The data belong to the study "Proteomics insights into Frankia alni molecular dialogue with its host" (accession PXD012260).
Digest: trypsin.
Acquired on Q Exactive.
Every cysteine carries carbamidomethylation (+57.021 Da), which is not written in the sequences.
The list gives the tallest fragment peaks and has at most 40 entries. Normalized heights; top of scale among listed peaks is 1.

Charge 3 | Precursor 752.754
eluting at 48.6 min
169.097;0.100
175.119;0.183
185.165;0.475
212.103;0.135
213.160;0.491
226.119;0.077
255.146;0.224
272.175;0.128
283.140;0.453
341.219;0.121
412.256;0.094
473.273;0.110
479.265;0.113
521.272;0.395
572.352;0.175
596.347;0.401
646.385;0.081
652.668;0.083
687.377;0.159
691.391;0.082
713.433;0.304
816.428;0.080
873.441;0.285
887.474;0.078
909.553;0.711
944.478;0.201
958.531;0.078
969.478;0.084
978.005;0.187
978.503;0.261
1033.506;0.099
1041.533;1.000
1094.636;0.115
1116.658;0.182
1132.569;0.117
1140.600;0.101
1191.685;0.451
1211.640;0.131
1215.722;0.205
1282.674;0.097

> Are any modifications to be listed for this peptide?
None.

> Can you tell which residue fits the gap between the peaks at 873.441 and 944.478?
They sit 71.037 apart, and that matches alanine (A) (residue mass 71.037).

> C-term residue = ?
Arginine (R)

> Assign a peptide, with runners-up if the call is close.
{"LVQALALGAHAAVPAGEDAAAAIR": "confident, 99%"}

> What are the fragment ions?
169.097: internal-PA, 175.119: y1+, 185.165: a2+, 213.160: b2+, 226.119: internal-PAG, 341.219: b3+, 412.256: b4+, 521.272: y11++, 572.352: y6+, 687.377: y7+, 816.428: y8+, 873.441: y9+, 944.478: y10+, 958.531: y21++, 1041.533: y11+, 1116.658: b12+, 1140.600: y12+, 1211.640: y13+, 1215.722: b13+, 1282.674: y14+

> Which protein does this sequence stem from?
alcohol dehydrogenase (FRAAL1637, Q0RQ84), residues 205 to 228.

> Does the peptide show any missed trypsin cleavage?
No.

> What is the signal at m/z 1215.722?
The signal at m/z 1215.722 is annotated b13+: the first 13 residues (LVQALALGAHAAV), charge 1+.